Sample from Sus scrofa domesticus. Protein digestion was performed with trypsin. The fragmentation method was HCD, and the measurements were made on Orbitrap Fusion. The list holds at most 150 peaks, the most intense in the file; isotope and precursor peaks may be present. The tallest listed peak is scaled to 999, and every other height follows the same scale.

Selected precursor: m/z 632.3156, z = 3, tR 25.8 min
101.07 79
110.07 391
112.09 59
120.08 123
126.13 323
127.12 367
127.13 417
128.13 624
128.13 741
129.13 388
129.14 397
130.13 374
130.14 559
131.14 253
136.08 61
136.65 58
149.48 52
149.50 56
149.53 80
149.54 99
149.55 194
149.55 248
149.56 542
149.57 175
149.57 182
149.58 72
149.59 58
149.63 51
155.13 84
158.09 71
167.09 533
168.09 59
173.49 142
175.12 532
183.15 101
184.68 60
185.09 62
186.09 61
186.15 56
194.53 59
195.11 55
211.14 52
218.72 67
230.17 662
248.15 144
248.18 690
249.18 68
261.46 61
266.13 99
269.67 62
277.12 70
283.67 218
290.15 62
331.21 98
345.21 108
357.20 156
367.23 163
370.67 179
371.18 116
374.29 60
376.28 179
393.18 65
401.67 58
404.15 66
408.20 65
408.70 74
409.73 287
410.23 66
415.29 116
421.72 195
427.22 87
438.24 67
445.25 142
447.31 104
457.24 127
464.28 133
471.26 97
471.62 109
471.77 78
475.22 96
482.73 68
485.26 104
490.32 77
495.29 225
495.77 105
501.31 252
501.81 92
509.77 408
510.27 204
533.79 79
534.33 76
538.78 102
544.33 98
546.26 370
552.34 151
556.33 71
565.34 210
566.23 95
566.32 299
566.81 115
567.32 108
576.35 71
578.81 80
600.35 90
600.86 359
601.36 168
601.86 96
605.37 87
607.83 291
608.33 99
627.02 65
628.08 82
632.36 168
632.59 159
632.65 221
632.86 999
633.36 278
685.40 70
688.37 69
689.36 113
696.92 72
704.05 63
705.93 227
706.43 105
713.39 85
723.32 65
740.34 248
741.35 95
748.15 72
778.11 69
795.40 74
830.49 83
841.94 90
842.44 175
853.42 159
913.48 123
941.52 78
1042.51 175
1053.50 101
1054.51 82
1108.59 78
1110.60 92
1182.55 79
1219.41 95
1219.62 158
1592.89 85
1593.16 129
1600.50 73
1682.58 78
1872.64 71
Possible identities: {"[TMT6plex]-HQAFEAELH[Carbamidomethyl]ANADR": 0.90}
Chemical formula: C78[13C]4H124N25[15N]O26
Calculated mass: 1893.9285 Da
Error: -1.8 ppm
Intensity explained: 42%
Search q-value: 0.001
Protein match: Spectrin alpha chain, non-erythrocytic 1 (SPTAN1, A0A0B8RZ36)
Protein's organism: Sus scrofa
Observed mass: 1893.925 Da
Interpreted peaks:
mz,ion
175.12,y1
290.15,y2
475.22,y4
546.26,y5
740.34,y6
370.67,y6²⁺
853.42,y7
427.22,y7²⁺
1053.50,y9
1182.55,y10
367.23,b1
495.29,b2
248.15,b2²⁺
566.32,b3
283.67,b3²⁺
713.39,b4
357.20,b4²⁺
842.44,b5
421.72,b5²⁺
913.48,b6
457.24,b6²⁺
1042.51,b7
158.09,y1-NH3
723.32,y6-NH3
482.73,y8-H2O²⁺
685.40,a4
101.07,imm. Q
110.07,imm. H
112.09,imm. R-NH3
120.08,imm. F
230.17,intact tag
126.13,reporter
127.12,reporter
127.13,reporter
128.13,reporter
128.13,reporter
129.13,reporter
129.14,reporter
130.13,reporter
130.14,reporter
131.14,reporter
371.18,y6²⁺ M+1
741.35,y6 M+1
1054.51,y9 M+1